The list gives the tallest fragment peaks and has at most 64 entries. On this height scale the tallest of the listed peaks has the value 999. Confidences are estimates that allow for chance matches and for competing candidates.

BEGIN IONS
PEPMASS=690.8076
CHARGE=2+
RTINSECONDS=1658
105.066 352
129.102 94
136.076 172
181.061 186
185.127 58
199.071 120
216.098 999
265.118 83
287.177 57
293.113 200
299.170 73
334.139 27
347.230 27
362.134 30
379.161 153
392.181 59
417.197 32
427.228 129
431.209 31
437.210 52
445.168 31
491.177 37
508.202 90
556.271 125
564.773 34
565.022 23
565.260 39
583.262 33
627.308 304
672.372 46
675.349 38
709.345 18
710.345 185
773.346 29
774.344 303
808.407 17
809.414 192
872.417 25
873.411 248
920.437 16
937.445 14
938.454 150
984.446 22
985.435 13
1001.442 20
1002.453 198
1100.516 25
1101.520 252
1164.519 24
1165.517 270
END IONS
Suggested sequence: SQYEVM(+15.99)AEQNR(+10.01)
Certainty: confident, 99%
Theoretical neutral mass: 1379.6015 Da | Share of listed intensity explained: 79% | Measured neutral mass: 1379.601 Da | Order taken from the database: S1-Q2
Peak labels: 185.13 y1; 299.17 y2; 427.23 y3; 556.27 y4; 627.31 y5; 774.34 y6; 873.41 y7; 437.21 y7++; 1002.45 y8; 1165.52 y9; 583.26 y9++; 216.10 b2; 379.16 b3; 508.20 b4; 710.35 y6-CH4SO; 809.41 y7-CH4SO; 938.45 y8-CH4SO; 984.45 y8-H2O; 985.44 y8-NH3; 1101.52 y9-CH4SO; 199.07 b2-NH3; 362.13 b3-NH3; 491.18 b4-NH3; 265.12 int YE-CO; 293.11 int YE; 392.18 int YEV; 136.08 imm. Y

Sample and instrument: In terms of species, the sample is from Mus musculus. Digestion was done with trypsin. Fragmentation: HCD; instrument: Q Exactive HF-X.